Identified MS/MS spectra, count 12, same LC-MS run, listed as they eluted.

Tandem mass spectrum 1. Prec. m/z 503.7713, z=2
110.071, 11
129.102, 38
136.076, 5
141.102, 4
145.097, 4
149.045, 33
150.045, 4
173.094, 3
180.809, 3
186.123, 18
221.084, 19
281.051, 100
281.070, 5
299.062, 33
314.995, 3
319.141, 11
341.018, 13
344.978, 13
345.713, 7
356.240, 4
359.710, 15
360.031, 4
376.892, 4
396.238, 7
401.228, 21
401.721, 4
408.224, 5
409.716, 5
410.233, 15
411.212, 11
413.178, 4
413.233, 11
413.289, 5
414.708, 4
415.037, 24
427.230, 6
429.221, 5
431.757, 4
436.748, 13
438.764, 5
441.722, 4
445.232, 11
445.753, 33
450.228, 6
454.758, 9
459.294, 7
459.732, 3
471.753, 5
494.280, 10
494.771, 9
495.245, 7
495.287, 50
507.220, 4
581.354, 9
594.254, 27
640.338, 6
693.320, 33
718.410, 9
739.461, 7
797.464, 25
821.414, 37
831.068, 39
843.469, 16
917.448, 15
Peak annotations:
- Imm-H, 110.071
- Imm-Y, 136.076
- b2, 186.123
- y2, 319.141
- y7^2, 411.212
- int. SSTH, 413.178
- b8^2, 413.233
- b4, 413.289
- precursor-18^2, 494.771
- y4, 507.220
- y5, 594.254
- y6, 693.320
- y7, 821.414
Putative peptide: GKKVSSTHY
ID confidence: 99%
Modified residues: none; Matched intensity: 21%; Backbone bonds with an ion: 6 of 8

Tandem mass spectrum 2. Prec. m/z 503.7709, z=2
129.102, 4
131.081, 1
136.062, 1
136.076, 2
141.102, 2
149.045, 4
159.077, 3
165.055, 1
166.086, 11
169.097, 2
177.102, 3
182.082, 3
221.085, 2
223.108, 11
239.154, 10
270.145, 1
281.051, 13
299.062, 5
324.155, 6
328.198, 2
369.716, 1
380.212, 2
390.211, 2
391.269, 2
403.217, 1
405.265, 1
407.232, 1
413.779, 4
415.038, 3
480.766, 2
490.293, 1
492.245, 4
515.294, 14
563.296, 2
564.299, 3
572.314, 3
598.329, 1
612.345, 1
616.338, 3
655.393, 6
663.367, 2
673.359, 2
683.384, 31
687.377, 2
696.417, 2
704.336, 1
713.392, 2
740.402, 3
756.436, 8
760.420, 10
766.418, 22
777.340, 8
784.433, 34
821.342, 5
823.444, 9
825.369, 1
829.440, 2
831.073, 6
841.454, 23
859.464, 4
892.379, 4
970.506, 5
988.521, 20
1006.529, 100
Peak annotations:
- y1, 166.086
- y2, 223.108
- int. PAT, 270.145
- y3, 324.155
- y5, 492.245
- b4, 515.294
- b5, 612.345
- a6, 655.393
- b6, 683.384
- a7, 756.436
- b7-18, 766.418
- b7, 784.433
- b8-18, 823.444
- b8, 841.454
- precursor, 1006.529
Putative peptide: RKTEPATGF
ID confidence: 99%
Modified residues: none; Matched intensity: 62%; Backbone bonds with an ion: 5 of 8

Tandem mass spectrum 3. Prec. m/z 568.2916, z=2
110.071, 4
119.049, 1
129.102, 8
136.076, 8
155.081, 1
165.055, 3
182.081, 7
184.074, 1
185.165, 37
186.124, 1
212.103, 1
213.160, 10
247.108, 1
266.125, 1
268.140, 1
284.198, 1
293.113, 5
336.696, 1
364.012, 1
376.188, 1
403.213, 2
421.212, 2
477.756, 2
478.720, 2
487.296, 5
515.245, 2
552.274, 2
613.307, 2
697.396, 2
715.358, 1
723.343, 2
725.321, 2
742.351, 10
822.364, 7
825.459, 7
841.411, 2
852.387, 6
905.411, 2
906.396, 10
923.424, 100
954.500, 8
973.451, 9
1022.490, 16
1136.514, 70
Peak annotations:
- Imm-Y, 136.076
- y1, 182.081
- a2, 185.165
- b2, 213.160
- b3, 284.198
- y2-18, 293.113
- b8^2, 477.756
- b6, 697.396
- y5, 723.343
- b7, 825.459
- y6, 852.387
- y7-18, 905.411
- y7-17, 906.396
- y7, 923.424
- b8, 954.500
- y8, 1022.490
Putative peptide: IVAERQQEY
ID confidence: 99%
Modified residues: none; Matched intensity: 61%; Backbone bonds with an ion: 7 of 8

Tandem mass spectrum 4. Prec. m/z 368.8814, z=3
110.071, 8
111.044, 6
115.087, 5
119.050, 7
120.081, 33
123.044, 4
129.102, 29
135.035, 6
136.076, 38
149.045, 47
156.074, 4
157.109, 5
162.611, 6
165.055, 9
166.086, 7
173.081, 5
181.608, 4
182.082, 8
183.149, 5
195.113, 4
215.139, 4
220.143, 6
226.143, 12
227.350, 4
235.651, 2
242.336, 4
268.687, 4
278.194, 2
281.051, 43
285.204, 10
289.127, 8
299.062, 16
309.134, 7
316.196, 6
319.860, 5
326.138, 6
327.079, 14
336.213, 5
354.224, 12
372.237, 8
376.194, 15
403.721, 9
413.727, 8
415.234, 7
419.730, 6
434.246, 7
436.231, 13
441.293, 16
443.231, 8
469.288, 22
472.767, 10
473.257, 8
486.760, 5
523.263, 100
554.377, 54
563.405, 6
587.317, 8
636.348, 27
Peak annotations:
- Imm-F, 120.081
- y1, 166.086
- b4-18^2, 226.143
- b2, 285.204
- b3-18, 354.224
- b3, 372.237
- y3, 436.231
- a4, 441.293
- b4, 469.288
- y4, 523.263
- y5, 636.348
Putative peptide: RKSPLSNRF
ID confidence: 99%
Modified residues: none; Matched intensity: 35%; Backbone bonds with an ion: 6 of 8

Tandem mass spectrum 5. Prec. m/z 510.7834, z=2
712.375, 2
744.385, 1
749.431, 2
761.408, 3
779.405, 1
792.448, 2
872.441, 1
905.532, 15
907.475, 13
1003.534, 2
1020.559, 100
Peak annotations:
- b6-17, 744.385
- y6, 749.431
- b6, 761.408
- b7-17, 872.441
- y7, 905.532
- precursor, 1020.559
Putative peptide: DRAYVRQL
ID confidence: 90%
Modified residues: none; Matched intensity: 86%; Backbone bonds with an ion: 3 of 7

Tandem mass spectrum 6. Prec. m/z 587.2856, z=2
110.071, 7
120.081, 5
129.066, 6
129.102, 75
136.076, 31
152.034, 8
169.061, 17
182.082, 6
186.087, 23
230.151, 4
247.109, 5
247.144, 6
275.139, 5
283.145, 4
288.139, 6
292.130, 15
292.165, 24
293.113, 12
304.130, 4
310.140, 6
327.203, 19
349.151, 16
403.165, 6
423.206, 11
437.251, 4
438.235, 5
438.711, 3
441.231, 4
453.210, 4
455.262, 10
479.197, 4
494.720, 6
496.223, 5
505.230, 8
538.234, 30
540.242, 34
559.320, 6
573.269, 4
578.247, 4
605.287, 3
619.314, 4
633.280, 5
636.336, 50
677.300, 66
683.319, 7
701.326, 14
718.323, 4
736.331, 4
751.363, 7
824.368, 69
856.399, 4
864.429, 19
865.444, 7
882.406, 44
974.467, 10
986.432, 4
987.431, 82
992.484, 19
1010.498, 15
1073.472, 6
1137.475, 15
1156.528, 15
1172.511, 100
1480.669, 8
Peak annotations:
- Imm-Y, 136.076
- y1, 182.082
- b2-17, 275.139
- y2-18, 292.130
- b2, 292.165
- y2-17, 293.113
- y2, 310.140
- int. PTK, 327.203
- b3, 423.206
- y3, 438.235
- int. PTKQ, 455.262
- b4, 538.234
- y5-17, 619.314
- y5, 636.336
- b6-18, 718.323
- b6, 736.331
- y6, 751.363
- b7, 864.429
- y7, 882.406
- b8, 992.484
- y8, 1010.498
Putative peptide: YKMDPTKQY
ID confidence: 99%
Modified residues: none; Matched intensity: 33%; Backbone bonds with an ion: 7 of 8
Probably co-isolated: GQYFHSRDY, 2+, precursor 586.76. Ions: b2 186.087, b3 349.151, y3 453.210, b4 496.223, y4 540.242, b5 633.280, y5 677.300, y6 824.368, y7 987.431

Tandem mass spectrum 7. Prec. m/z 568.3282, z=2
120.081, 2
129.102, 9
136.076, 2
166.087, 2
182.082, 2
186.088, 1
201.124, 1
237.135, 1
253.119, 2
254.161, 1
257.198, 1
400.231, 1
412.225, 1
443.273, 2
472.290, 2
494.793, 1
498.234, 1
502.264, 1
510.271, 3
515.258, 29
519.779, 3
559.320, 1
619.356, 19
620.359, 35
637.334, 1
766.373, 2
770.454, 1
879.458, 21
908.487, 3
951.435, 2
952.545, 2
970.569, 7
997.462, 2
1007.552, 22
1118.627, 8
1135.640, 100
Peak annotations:
- Imm-F, 120.081
- y1, 166.087
- y2, 253.119
- b2, 257.198
- precursor-18^2, 559.320
- y5, 637.334
- y6, 766.373
- b6, 770.454
- y7, 879.458
- b8, 970.569
- y8, 1007.552
Putative peptide: KKLERDLSF
ID confidence: 99%
Modified residues: none; Matched intensity: 21%; Backbone bonds with an ion: 7 of 8

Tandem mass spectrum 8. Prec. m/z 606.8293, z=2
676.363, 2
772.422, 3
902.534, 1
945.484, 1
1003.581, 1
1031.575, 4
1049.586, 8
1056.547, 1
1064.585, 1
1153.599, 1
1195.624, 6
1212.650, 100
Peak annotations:
- b5, 676.363
- b6-17, 772.422
- b7, 902.534
- a8, 1003.581
- b8, 1031.575
- y8, 1056.547
- precursor, 1212.650
Putative peptide: RHRPELIEY
ID confidence: 90%
Modified residues: none; Matched intensity: 86%; Backbone bonds with an ion: 4 of 8

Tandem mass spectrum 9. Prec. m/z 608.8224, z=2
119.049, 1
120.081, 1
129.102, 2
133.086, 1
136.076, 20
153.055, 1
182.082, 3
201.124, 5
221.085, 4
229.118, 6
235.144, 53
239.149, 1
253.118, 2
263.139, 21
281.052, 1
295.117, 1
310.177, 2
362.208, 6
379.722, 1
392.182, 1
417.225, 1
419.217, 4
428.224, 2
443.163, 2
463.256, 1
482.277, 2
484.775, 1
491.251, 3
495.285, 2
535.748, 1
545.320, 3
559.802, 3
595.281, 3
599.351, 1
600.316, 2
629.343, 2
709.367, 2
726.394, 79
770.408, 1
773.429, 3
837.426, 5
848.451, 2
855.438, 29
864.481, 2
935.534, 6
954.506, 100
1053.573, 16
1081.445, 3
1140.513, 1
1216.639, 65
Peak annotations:
- Imm-Y, 136.076
- y1, 182.082
- int. VE-28, 201.124
- int. VE, 229.118
- a2, 235.144
- b2, 263.139
- y2, 310.177
- b3, 362.208
- int. PYR, 417.225
- y6-18^2, 419.217
- y6^2, 428.224
- a4, 463.256
- b4, 491.251
- int. PYRK, 545.320
- y4, 629.343
- y5-17, 709.367
- y5, 726.394
- y6-18, 837.426
- y6, 855.438
- y7, 954.506
- y8, 1053.573
- precursor, 1216.639
Putative peptide: YVVEPYRKY
ID confidence: 99%
Modified residues: none; Matched intensity: 89%; Backbone bonds with an ion: 7 of 8

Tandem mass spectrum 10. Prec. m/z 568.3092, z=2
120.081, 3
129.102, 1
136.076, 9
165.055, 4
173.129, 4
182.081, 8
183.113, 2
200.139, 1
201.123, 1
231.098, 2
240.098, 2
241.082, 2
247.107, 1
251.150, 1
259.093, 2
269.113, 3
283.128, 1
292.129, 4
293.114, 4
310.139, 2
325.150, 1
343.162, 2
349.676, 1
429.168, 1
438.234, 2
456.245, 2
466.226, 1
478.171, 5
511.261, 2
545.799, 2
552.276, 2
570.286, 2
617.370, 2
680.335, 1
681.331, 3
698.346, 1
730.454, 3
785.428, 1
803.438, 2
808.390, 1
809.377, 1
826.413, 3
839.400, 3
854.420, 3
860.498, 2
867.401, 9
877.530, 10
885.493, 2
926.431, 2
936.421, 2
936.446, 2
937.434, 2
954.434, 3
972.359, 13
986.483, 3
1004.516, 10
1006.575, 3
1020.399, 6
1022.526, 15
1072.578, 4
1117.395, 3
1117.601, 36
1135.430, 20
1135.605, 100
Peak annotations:
- Imm-F, 120.081
- a2, 231.098
- b2-18, 241.082
- b2, 259.093
- y5, 617.370
- y6, 730.454
- b6-18, 785.428
- b6, 803.438
- y7-17, 860.498
- y7, 877.530
- b8, 1004.516
- y8, 1006.575
- precursor, 1135.605
Putative peptide: EEFLRKSNL
ID confidence: 90%
Modified residues: none; Matched intensity: 40%; Backbone bonds with an ion: 6 of 8

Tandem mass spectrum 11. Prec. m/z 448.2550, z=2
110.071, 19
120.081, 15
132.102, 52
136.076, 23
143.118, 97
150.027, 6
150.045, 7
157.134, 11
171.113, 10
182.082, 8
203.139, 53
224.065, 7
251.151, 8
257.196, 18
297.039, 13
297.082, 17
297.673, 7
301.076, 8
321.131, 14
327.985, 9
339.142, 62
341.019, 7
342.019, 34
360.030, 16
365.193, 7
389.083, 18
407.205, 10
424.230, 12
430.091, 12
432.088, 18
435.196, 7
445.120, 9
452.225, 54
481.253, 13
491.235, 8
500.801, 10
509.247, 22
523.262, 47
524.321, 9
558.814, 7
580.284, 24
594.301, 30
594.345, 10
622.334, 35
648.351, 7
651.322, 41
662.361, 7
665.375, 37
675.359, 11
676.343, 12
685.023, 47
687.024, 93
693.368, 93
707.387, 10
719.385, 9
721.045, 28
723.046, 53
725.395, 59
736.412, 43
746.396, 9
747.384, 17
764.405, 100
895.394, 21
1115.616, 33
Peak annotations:
- Imm-H, 110.071
- y1, 132.102
- a2, 143.118
- b2, 171.113
- y2, 203.139
- int. SNH-18, 321.131
- int. SNH, 339.142
- int. NHI, 365.193
- int. LSNH, 452.225
- a5, 481.253
- b5-18, 491.235
- b5, 509.247
- y5, 524.321
- b6, 622.334
- a7, 665.375
- b7-18, 675.359
- b7-17, 676.343
- b7, 693.368
- y7-18, 707.387
- y7, 725.395
- a8, 736.412
- b8-18, 746.396
- b8-17, 747.384
- b8, 764.405
Putative peptide: GLSNHIAAL
ID confidence: 99%
Modified residues: none; Matched intensity: 52%; Backbone bonds with an ion: 6 of 8

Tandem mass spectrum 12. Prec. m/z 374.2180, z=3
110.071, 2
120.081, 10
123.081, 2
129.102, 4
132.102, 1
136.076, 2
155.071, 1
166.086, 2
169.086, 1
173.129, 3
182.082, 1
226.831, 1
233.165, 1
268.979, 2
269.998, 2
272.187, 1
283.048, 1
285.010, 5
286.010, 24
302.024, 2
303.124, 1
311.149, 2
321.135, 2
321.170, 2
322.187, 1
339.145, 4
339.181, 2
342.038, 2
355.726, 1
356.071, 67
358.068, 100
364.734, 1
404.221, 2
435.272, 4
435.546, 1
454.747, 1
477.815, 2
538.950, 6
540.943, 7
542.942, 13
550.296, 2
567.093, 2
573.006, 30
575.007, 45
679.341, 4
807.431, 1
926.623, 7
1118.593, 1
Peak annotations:
- Imm-F, 120.081
- y1, 132.102
- y6^2, 404.221
- y3, 435.272
- y7^2, 454.747
- y4, 550.296
- y5, 679.341
- y6, 807.431
Putative peptide: VLTKEDFRL
ID confidence: 90%
Modified residues: none; Matched intensity: 7%; Backbone bonds with an ion: 6 of 8

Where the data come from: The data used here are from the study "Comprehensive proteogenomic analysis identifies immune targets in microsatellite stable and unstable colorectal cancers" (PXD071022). The sample is from Homo sapiens. The peptides were measured without protease digestion. Run on Orbitrap Ascend.